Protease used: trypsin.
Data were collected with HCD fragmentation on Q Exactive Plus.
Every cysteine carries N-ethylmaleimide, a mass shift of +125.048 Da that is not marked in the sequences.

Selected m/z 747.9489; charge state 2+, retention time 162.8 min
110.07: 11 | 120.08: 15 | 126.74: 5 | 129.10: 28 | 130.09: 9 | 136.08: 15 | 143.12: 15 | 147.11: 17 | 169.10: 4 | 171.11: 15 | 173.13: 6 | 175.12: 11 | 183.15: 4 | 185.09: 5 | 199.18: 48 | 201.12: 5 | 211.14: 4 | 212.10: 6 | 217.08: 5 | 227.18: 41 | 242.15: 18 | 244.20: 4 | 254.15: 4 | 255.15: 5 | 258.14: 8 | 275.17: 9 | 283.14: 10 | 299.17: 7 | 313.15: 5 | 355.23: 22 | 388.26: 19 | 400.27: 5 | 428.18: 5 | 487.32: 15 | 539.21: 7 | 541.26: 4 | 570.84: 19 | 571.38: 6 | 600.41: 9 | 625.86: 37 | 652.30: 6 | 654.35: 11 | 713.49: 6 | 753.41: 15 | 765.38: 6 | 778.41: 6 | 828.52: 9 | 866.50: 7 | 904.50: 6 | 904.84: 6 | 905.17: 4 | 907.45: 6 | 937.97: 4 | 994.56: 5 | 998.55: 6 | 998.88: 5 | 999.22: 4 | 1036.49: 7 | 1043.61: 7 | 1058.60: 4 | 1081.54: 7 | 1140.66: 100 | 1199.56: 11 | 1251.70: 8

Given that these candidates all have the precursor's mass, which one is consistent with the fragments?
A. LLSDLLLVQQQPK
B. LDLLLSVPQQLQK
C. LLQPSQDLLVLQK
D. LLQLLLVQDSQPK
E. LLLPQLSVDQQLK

Chosen: C (LLQPSQDLLVLQK).

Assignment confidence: firm
Marked peaks: 129.10 = y1-H2O, 130.09 = y1-NH3, 147.11 = y1, 185.09 = internal PS, 199.18 = a2, 227.18 = b2, 242.15 = internal LQ, 258.14 = y2-NH3, 275.17 = y2, 313.15 = internal QPS, 355.23 = b3, 388.26 = y3, 428.18 = internal PSQD, 487.32 = y4, 541.26 = internal PSQDL, 570.84 = y10²⁺, 600.41 = y5, 625.86 = y11-H2O²⁺, 654.35 = internal PSQDLL, 713.49 = y6, 765.38 = b7-NH3, 828.52 = y7, 1043.61 = y9, 1140.66 = y10, 1251.70 = y11-NH3